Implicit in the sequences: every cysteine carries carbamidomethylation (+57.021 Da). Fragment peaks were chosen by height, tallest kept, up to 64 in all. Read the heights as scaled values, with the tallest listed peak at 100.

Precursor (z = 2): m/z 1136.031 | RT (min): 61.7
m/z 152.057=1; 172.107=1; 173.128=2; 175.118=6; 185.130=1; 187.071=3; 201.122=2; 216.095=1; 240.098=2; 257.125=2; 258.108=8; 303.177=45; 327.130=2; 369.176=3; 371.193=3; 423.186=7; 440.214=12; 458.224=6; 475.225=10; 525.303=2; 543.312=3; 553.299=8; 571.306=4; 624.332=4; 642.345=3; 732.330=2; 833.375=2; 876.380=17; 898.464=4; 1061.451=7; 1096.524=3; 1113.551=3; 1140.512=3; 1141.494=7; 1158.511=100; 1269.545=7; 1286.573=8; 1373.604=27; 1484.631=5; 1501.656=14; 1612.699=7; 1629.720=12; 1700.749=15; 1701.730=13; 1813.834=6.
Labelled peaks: {"175.118": "y1 +R", "303.177": "y2 +Q", "475.225": "y4 +GD", "732.330": "y6 +QE", "876.380": "y8 +GS", "1061.451": "y10 +GQ", "1158.511": "y11 +P", "1286.573": "y12 +Q", "1373.604": "y13 +S", "1501.656": "y14 +Q", "1629.720": "y15 +Q", "1700.749": "y16 +A", "1813.834": "y17 +L", "201.122": "b2 +SL", "458.224": "b5 +GEA", "571.306": "b6 +L", "642.345": "b7 +A", "898.464": "b9 +QQ", "1113.551": "b11 +SQ", "1140.512": "y11-H2O", "1141.494": "y11-NH3", "1269.545": "y12-NH3", "1484.631": "y14-NH3", "1612.699": "y15-NH3", "369.176": "b4-H2O", "440.214": "b5-H2O", "553.299": "b6-H2O", "624.332": "b7-H2O", "1096.524": "b11-NH3", "173.128": "a2", "543.312": "a6", "185.130": "int(AL)", "187.071": "int(GE)", "240.098": "int(QE-H2O)", "257.125": "int(QQ)", "258.108": "int(QE)", "371.193": "int(LGEA)"}
Sequence: SLGEALAQQSQPGQGSQEGDQR
Estimated probability: 99%
Lower-ranked matches: nothing close
Chemical formula: C90H147N31O38 | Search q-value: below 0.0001 | Precursor neutral mass: 2270.047 Da | Order not shown by the fragments: S1-L2, G3-A5, G13-Q14, G15-S16, Q17-E18, G19-D20

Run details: The study's record names Alteromonas macleodii and Ruegeria pomeroyi DSS-3. Proteins were subjected to digestion with trypsin. Instrument: Orbitrap Fusion.